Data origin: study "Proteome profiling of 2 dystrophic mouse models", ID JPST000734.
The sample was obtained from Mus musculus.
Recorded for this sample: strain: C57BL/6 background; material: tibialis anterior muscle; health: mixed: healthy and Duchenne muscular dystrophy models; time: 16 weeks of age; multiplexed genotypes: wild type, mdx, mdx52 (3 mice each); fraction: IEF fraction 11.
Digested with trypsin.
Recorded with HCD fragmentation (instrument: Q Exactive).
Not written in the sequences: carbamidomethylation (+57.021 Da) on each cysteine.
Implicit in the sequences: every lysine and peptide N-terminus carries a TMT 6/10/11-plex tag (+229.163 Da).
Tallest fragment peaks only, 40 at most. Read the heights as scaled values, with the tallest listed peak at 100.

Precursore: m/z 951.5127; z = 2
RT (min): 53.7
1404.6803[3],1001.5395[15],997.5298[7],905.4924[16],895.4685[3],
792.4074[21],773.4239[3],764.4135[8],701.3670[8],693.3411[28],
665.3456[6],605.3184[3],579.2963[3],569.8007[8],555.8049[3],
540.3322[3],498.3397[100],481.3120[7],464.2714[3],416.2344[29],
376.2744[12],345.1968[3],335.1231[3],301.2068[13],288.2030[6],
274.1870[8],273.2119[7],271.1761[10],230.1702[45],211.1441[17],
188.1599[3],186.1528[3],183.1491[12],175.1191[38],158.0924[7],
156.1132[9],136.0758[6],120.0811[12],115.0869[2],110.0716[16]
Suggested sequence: ADYNVLPASEN[Deamidated]PLLR
Confidence in the match: 0.98
Mods: deamidation on N11
Elemental formula: C82[13C]4H137N20[15N]O27
Calculated monoisotopic mass: 1901.0097 Da
Error: +0.6 ppm
Explained intensity: 77%
Backbone bonds with an ion: 9 of 14
Precursor neutral mass: 1901.011 Da
Peaks accounted for: y1 = 175.12, y2 = 288.20, y4 = 498.34, y9 = 997.53, y10^2 = 555.80, b1 = 301.21, b2 = 416.23, b3 = 579.30, b4 = 693.34, b5 = 792.41, b6 = 905.49, b11 = 1404.68, y1-NH3 = 158.09, y2-NH3 = 271.18, y4-NH3 = 481.31, a1 = 273.21, a4 = 665.35, a5 = 764.41, internal-LP-CO = 183.15, internal-LP = 211.14, immonium Y = 136.08, tag ion = 230.17